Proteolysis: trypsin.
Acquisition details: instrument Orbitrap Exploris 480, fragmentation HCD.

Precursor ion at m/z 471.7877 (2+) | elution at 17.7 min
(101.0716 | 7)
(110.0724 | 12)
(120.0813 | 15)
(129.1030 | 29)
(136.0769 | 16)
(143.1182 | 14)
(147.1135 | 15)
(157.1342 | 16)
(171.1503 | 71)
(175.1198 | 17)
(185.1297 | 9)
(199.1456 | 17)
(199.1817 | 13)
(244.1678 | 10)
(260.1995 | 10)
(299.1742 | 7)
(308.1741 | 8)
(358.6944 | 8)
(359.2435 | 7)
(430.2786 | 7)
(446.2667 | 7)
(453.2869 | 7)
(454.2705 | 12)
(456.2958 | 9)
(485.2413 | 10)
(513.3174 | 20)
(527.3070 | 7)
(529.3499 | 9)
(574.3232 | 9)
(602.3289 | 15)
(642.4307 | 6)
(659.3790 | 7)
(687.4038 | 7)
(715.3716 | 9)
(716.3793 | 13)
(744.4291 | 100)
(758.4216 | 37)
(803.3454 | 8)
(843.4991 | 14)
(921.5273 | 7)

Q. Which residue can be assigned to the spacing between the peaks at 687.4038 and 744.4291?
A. The gap is 57.0253, which matches glycine (G), residue mass 57.0215.

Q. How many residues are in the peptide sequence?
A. Residue count: 9.

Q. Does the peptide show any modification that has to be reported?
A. No, none to report.

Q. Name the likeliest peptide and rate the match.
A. VVGLQADLK
Match confidence: 0.99

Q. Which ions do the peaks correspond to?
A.
744.4291 → y7
171.1503 → a2
129.1030 → y1-H2O
199.1456 → b2
147.1135 → y1
843.4991 → y8
260.1995 → y2
574.3232 → y5
299.1742 → int GLQ
101.0716 → immonium Q
446.2667 → y4
687.4038 → y6

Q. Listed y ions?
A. y1, y2, y4, y5, y6, y7 and y8.

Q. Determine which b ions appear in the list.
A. b2.

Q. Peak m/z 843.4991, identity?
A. m/z 843.4991 is assigned as y8, that is, the last 8 residues (VGLQADLK), charge 1+.

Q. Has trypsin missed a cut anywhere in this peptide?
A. Zero missed sites.